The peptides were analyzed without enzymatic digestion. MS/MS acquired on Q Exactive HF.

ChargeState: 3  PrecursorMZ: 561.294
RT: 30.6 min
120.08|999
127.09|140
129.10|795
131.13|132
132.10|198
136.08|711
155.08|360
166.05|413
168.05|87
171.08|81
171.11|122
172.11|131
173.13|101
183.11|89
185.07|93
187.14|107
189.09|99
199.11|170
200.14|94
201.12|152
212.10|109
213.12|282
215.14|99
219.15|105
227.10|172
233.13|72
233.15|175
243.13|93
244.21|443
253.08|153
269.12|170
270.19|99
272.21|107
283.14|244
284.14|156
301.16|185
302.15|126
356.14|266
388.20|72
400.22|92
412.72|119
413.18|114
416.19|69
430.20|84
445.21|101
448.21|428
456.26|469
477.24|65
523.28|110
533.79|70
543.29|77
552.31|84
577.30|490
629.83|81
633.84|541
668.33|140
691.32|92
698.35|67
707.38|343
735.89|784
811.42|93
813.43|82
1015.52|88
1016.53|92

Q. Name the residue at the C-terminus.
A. Proline, written P.

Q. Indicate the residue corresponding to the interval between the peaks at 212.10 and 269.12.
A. Observed 57.02, residue mass 57.02, matched to glycine (G).

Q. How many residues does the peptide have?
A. 16 residues long.

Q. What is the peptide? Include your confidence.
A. GGPGFLSIERPDSRPP (0.99)

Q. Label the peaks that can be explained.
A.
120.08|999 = imm. F
127.09|140 = ?
129.10|795 = ?
131.13|132 = ?
132.10|198 = ?
136.08|711 = ?
155.08|360 = ?
166.05|413 = ?
168.05|87 = ?
171.08|81 = ?
171.11|122 = ?
172.11|131 = ?
173.13|101 = ?
183.11|89 = ?
185.07|93 = ?
187.14|107 = ?
189.09|99 = ?
199.11|170 = ?
200.14|94 = ?
201.12|152 = ?
212.10|109 = b3
213.12|282 = y2
215.14|99 = ?
219.15|105 = ?
227.10|172 = ?
233.13|72 = ?
233.15|175 = ?
243.13|93 = ?
244.21|443 = ?
253.08|153 = ?
269.12|170 = b4
270.19|99 = ?
272.21|107 = ?
283.14|244 = ?
284.14|156 = ?
301.16|185 = ?
302.15|126 = int(PGF)
356.14|266 = ?
388.20|72 = a5
400.22|92 = ?
412.72|119 = y7^2
413.18|114 = ?
416.19|69 = b5
430.20|84 = ?
445.21|101 = ?
448.21|428 = ?
456.26|469 = y4
477.24|65 = y8^2
523.28|110 = y14^3
533.79|70 = y9^2
543.29|77 = ?
552.31|84 = ?
577.30|490 = y10^2
629.83|81 = ?
633.84|541 = y11^2
668.33|140 = y6
691.32|92 = ?
698.35|67 = ?
707.38|343 = y12^2
735.89|784 = y13^2
811.42|93 = ?
813.43|82 = ?
1015.52|88 = ?
1016.53|92 = ?